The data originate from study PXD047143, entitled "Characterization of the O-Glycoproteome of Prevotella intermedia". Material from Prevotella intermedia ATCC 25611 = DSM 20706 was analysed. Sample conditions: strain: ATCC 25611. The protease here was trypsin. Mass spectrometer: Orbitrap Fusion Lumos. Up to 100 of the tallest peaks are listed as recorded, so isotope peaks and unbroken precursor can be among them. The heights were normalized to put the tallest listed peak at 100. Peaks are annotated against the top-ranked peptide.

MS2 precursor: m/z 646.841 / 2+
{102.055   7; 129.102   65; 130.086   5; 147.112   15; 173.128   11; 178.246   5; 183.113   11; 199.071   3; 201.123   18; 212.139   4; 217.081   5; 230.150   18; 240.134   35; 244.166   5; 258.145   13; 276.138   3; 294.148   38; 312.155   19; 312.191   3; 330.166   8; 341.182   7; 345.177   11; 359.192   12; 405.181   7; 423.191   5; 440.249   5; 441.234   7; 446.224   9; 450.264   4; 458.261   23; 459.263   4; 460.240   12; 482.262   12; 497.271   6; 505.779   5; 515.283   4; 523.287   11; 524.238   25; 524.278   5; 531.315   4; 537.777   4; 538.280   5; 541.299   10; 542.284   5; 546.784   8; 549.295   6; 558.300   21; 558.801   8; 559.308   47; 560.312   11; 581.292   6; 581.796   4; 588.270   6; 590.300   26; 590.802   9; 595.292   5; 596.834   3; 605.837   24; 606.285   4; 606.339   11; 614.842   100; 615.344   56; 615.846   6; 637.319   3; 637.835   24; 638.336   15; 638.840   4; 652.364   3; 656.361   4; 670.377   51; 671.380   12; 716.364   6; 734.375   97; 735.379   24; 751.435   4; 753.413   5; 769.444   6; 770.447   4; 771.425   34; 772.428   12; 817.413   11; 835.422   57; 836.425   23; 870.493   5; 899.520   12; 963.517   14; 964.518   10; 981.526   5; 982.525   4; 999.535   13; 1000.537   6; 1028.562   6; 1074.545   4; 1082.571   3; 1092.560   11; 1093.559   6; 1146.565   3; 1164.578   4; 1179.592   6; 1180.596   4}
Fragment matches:
102.055: imm(E)
129.102: y1-H2O
130.086: y1-NH3
147.112: y1
173.128: a2
183.113: b2-H2O
199.071: int SE-H2O
201.123: b2
217.081: int SE
230.150: y2-CH4SO
240.134: int EK-H2O
258.145: int EK
276.138: y2-H2O
294.148: y2
312.155: b3-H2O
312.191: int TPI
330.166: b3
345.177: int SEK
359.192: y3-CH4SO
405.181: y3-H2O
423.191: y3
440.249: b4-H2O
441.234: b4-NH3
446.224: int SEKT
450.264: y8-CH4SO^2+
458.261: b4
459.263: b4 iso1
460.240: y4-CH4SO
482.262: y8^2+
524.238: y4
531.315: a5
537.777: y9-H2O^2+
538.280: y9-H2O^2+ iso1
541.299: b5-H2O
542.284: b5-NH3
546.784: y9^2+
558.300: y10-CH4SO^2+
558.801: y10-CH4SO^2+ iso1
559.308: b5
560.312: b5 iso1
581.292: y10-H2O^2+
581.796: y10-H2O^2+ iso1
588.270: int PITEM(ox)
590.300: y10^2+
590.802: y10^2+ iso1
614.842: precursor-CH4SO^2+
615.344: precursor-CH4SO^2+ iso1
615.846: precursor-CH4SO^2+ iso2
637.319: y5
637.835: precursor-H2O^2+
638.336: precursor-H2O^2+ iso1
638.840: precursor-H2O^2+ iso2
656.361: b6
670.377: y6-CH4SO
671.380: y6-CH4SO iso1
716.364: y6-H2O
734.375: y6
735.379: y6 iso1
751.435: b7-H2O
769.444: b7
770.447: b7 iso1
771.425: y7-CH4SO
772.428: y7-CH4SO iso1
817.413: y7-H2O
835.422: y7
836.425: y7 iso1
870.493: b8
899.520: y8-CH4SO
963.517: y8
964.518: y8 iso1
981.526: b9-H2O
982.525: b9-H2O iso1
999.535: b9
1000.537: b9 iso1
1028.562: y9-CH4SO
1074.545: y9-H2O
1082.571: b10-CH4SO
1092.560: y9
1093.559: y9 iso1
1146.565: b10
1179.592: y10
1180.596: y10 iso1
Possible peptides: {"LSEKTPITEM(ox)K": 0.99}
Calculated mass: 1291.6694 Da; Share of listed intensity explained: 91%; Bond coverage: 10 of 10; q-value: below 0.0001